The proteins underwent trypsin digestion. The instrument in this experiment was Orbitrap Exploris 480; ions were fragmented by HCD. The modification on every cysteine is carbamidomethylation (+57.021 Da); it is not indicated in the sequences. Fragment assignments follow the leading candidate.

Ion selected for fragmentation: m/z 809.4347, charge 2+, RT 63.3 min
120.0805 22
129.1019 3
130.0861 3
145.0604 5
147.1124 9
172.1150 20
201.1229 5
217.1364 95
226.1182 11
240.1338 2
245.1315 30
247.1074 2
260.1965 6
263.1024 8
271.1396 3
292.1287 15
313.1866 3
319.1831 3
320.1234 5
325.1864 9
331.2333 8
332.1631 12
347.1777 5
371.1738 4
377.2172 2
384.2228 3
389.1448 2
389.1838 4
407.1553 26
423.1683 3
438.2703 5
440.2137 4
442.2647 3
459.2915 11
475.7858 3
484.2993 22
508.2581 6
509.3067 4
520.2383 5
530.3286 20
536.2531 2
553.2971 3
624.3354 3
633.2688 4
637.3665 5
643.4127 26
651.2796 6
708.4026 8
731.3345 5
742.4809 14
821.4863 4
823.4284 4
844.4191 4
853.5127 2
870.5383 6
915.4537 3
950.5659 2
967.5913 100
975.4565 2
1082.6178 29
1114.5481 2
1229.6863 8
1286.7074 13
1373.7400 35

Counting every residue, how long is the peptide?
Residue count: 15.

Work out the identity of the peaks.
ion	m/z
y1	147.11
y2	260.20
y3	331.23
y4	459.29
y5	530.33
y6	643.41
y7	742.48
y8	870.54
y9	967.59
y9(2+)	484.30
y10	1082.62
y11	1229.69
y12	1286.71
y13	1373.74
b2	245.13
b3	332.16
b4	389.18
b5	536.25
b6	651.28
b9	975.46
y1-H2O	129.10
y1-NH3	130.09
y4-NH3	442.26
y8-NH3	853.51
y9-NH3	950.57
y9-NH3(2+)	475.79
b4-H2O	371.17
b6-H2O	633.27
a2	217.14
a5	508.26
int SG	145.06
int LS	201.12
int PQ	226.12
int FD	263.10
int AQA	271.14
int SGF	292.13
int LAQ	313.19
int GFD	320.12
int PQV	325.19
int LAQA	384.22
int SGFD	407.16
int PQVL	438.27
int DPQV	440.21
int PQVLA	509.31
int PQVLAQ	637.37
F immonium	120.08

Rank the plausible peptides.
MLSGFDPQVLAQALK [very strong]

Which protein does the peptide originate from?
Cruciferin CRU1 (CRU1, P33525, Brassica napus), residues 250 to 264 (not unique: other genes encoding it, 6).